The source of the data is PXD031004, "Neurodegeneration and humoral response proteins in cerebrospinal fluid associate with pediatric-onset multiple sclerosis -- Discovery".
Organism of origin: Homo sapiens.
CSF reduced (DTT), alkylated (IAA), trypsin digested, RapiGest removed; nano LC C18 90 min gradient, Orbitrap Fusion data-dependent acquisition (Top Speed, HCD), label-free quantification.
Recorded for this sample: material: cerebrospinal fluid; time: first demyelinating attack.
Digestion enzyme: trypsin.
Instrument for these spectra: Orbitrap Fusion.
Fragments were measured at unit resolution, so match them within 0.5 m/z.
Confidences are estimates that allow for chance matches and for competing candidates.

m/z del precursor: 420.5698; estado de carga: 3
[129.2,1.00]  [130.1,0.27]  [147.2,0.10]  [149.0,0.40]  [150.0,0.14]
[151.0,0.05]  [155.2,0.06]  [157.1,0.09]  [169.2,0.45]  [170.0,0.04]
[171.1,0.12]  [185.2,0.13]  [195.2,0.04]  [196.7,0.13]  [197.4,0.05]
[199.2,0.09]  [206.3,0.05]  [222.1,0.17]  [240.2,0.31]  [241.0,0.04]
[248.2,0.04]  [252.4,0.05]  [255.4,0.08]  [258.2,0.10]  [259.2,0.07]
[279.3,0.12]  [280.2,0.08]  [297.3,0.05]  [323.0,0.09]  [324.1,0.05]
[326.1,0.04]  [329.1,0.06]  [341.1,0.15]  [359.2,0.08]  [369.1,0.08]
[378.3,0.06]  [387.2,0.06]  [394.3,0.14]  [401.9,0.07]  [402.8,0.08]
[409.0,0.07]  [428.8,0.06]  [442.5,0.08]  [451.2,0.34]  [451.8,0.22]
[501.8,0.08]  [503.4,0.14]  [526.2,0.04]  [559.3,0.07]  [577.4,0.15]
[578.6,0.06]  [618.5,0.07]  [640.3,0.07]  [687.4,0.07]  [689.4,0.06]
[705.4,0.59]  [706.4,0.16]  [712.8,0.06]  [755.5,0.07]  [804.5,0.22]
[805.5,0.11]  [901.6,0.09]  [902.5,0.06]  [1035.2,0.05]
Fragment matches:
147.2: y1 +K
901.6: y7
451.2: y7 2+
501.8: y8 2+ +T
258.2: b2 +QE
359.2: b3 +T
428.8: b7 2+
129.2: y1-H2O
240.2: b2-H2O
902.5: y7 iso1
Peptide call: QETLRDLEKK (0.98)
Mods: none
Error: -0.4 ppm
Bonds covered: 4 of 9
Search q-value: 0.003
Protein's organism: Homo sapiens
Stretches of unproven order: Q1-E2, L4-L7, E8-K9